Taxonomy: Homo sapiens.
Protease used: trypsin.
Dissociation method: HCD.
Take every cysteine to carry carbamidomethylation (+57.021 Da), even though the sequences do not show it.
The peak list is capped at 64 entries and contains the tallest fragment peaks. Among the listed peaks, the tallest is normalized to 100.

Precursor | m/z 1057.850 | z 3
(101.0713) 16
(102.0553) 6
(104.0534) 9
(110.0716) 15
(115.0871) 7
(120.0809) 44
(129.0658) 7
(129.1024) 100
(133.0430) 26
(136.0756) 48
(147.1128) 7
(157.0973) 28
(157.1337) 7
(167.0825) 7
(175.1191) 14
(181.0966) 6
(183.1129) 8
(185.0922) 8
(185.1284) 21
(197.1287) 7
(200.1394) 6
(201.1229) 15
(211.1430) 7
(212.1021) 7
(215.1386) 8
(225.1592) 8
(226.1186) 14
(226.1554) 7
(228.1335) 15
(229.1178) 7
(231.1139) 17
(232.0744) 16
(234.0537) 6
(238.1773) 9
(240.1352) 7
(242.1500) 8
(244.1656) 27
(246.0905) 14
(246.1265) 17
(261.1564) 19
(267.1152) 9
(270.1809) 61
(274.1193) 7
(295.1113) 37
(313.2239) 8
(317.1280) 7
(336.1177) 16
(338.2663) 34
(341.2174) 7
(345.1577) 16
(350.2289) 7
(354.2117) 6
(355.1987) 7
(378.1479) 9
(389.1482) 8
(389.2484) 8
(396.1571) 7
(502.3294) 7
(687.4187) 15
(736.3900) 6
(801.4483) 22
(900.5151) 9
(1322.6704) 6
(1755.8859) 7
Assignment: GVLACLDGYMN(+0.98)IALEQTEEYVNGQLKNK [tentative, 50%] or GVLACLDGYMNIALEQ(+0.98)TEEYVNGQLKNK [doubtful, 30%] or GVLACLDGYMNIALEQTEEYVN(+0.98)GQLKNK [doubtful, 5%]
The site of the modification is ambiguous.
Protein match: U6 snRNA-associated Sm-like protein LSm6 (LSM6, P62312)
Taxon: Homo sapiens
Explained peaks under the best match: 147.1128 (y1) | 261.1564 (y2) | 389.2484 (y3) | 502.3294 (y4) | 687.4187 (y6) | 801.4483 (y7) | 900.5151 (y8) | 157.0973 (b2) | 270.1809 (b3) | 341.2174 (b4) | 129.1024 (a2) | 313.2239 (a4) | 336.1177 (int DGY) | 345.1577 (int LAC) | 389.1482 (int CLD) | 101.0713 (immonium Q) | 102.0553 (immonium E) | 104.0534 (immonium M) | 133.0430 (immonium C(cam)) | 136.0756 (immonium Y)